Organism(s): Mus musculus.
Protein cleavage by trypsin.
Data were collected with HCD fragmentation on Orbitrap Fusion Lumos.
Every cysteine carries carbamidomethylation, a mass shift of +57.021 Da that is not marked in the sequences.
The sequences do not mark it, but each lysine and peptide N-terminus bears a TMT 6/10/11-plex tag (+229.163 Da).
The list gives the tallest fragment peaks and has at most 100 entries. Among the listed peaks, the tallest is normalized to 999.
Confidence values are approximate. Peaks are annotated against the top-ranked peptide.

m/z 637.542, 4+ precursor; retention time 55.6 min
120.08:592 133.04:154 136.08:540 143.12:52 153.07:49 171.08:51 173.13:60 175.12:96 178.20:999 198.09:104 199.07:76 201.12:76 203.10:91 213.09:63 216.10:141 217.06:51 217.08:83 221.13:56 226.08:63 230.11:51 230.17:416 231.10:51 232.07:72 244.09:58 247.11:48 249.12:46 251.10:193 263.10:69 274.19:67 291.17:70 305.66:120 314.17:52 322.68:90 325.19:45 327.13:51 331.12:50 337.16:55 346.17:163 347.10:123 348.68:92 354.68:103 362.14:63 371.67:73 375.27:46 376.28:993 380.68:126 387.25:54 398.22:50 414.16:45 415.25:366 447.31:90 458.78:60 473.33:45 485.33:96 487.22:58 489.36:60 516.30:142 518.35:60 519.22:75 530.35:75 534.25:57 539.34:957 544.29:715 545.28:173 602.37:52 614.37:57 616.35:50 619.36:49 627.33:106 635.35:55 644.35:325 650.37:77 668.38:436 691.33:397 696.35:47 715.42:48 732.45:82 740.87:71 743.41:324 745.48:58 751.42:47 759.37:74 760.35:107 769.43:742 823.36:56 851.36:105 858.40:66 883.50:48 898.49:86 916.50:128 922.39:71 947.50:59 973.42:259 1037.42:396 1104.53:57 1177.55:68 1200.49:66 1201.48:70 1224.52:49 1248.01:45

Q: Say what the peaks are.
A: 376.28 y1 +K, 539.34 y2 +Y, 668.38 y3 +E, 769.43 y4 +T, 916.50 y5 +F, 415.25 b2 +GQ, 544.29 b3 +E, 691.33 b4 +M(+15.99), 851.36 b5 +C, 922.39 b6 +A, 1037.42 b7 +D, 1200.49 b8 +Y, 650.37 y3-H2O, 751.42 y4-H2O, 898.49 y5-H2O, 398.22 b2-NH3, 627.33 b4-CH4SO, 858.40 b6-CH4SO, 973.42 b7-CH4SO, 387.25 a2, 516.30 a3, 823.36 a5, 198.09 NT-H2O internal, 199.07 SE-H2O internal, 203.10 TE-CO internal, 213.09 TE-H2O internal, 216.10 NT internal, 217.08 SE internal, 221.13 TF-CO internal, 226.08 EN-H2O internal, 231.10 TE internal, 232.07 CA internal, 244.09 EN internal, 249.12 TF internal, 251.10 YS internal, 331.12 SEN internal, 347.10 CAD internal, 120.08 imm F, 133.04 imm C(cam), 136.08 imm Y, 230.17 intact tag, 1201.48 b8 isotope

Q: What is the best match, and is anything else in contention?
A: GQEM(+15.99)CADYSENTFTEYK (prob. 99%)

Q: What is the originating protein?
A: Vitamin D-binding protein (Gc, P21614), residues 403 to 419.

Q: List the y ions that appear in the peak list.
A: y1, y2, y3, y4 and y5.